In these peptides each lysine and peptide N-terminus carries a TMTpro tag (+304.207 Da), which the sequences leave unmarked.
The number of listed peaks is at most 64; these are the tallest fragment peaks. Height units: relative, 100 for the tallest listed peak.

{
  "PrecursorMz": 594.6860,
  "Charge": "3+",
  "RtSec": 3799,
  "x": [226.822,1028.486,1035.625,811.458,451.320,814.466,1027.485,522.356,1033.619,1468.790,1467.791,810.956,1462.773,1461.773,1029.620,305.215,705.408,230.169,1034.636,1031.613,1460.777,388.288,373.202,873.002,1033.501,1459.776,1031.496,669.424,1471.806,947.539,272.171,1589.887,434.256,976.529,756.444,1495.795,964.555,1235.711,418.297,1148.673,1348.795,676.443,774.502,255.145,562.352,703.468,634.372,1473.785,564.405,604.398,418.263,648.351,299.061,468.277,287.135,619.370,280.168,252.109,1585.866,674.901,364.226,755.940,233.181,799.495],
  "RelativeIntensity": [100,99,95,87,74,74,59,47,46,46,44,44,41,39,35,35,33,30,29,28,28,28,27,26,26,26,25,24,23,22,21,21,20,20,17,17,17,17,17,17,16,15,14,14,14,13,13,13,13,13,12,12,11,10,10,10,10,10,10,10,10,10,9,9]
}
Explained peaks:
272.171  y_2 +PR
418.263  y_4++ +MK
964.555  y_5 +E
1148.673  y_7 +AL
1235.711  y_8 +S
1348.795  y_9 +L
674.901  y_9++
434.256  b_1 +E
634.372  b_3 +LS
705.408  b_4 +A
947.539  b_6 +LE
755.940  b_8++ +MK
255.145  y_2-NH3
305.215  intact tag
756.444  b_8++ iso1
Interpretation: ELSALEMKPR
Match confidence: 0.90
Precursor error: -0.3 ppm
Matched intensity: 15%
From protein: Putative DNA alkylation repair enzyme (Bd1342, Q6MNB7)
Organism: Bdellovibrio bacteriovorus
Precursor neutral mass: 1781.036 Da
Stretches of unproven order: M7-K8, P9-R10

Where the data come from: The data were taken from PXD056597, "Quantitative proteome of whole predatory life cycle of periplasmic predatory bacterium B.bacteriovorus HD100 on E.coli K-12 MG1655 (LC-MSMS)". Material from Bdellovibrio bacteriovorus HD100 was analysed. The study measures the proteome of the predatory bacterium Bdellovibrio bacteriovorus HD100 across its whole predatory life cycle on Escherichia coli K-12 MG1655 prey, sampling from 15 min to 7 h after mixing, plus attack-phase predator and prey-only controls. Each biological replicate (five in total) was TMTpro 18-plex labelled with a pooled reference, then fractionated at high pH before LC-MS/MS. Sample details: strain: HD100 and K-12 MG1655; material: cell pellet; genotype: wild type; medium: Ca/HEPES buffer. Proteolysis: trypsin. The data come from Orbitrap Fusion Lumos.